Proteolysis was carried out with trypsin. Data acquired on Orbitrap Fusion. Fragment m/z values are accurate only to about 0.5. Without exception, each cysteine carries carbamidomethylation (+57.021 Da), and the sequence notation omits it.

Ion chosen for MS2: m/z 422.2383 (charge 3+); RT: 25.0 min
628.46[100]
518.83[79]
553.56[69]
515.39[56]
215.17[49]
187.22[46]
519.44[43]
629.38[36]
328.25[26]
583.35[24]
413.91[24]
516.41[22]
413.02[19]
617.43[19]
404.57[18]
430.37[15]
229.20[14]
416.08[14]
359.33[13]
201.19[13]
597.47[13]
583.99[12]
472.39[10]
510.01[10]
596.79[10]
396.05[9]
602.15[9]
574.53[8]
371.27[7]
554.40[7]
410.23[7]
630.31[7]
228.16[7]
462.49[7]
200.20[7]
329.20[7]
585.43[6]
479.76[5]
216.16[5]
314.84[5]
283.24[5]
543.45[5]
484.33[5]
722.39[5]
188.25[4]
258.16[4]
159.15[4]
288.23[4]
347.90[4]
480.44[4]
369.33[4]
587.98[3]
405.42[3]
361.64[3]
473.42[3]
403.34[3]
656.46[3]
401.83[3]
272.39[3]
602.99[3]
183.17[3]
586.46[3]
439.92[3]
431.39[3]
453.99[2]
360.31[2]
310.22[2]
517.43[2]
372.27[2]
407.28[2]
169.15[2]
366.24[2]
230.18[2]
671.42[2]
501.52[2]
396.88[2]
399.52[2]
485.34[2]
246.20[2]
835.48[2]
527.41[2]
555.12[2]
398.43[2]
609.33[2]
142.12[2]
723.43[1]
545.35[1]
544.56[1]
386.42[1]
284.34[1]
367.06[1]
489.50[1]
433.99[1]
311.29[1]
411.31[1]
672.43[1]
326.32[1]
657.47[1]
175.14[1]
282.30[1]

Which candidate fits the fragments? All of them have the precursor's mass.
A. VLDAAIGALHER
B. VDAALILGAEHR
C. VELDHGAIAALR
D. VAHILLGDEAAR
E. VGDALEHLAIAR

Choice C, VELDHGAIAALR.

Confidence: very strong, 99%
What each peak is:
| m/z | ion |
|---|---|
| 201.19 | a2+ |
| 229.20 | b2+ |
| 288.23 | y2+ |
| 359.33 | y3+ |
| 360.31 | y3+ isotope |
| 430.37 | y4+ |
| 431.39 | y4+ isotope |
| 462.49 | y9++ |
| 510.01 | y10-H2O++ |
| 518.83 | y10++ |
| 543.45 | y5+ |
| 544.56 | y5+ isotope |
| 574.53 | y11-H2O++ |
| 583.35 | y11++ |
| 597.47 | y6-NH3+ |
| 722.39 | b7+ |
| 723.43 | b7+ isotope |